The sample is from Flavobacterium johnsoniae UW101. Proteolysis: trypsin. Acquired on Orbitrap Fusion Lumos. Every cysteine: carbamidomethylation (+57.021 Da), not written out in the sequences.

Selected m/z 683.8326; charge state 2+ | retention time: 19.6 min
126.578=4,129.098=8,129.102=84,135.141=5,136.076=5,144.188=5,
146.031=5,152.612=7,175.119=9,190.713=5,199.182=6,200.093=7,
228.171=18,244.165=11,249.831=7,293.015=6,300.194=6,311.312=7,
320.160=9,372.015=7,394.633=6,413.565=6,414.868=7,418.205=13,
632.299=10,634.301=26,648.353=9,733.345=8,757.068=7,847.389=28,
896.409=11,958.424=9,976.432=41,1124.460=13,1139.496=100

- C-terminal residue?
  Arginine, symbol R.

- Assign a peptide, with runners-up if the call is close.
  VKYENTVDNER
Certainty: confident, 99%

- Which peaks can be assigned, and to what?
  175.12 y1
418.21 y3
632.30 y5
733.35 y6
847.39 y7
976.43 y8
1139.50 y9
634.30 y10²⁺
228.17 b2
958.42 y8-H2O
136.08 imm(Y)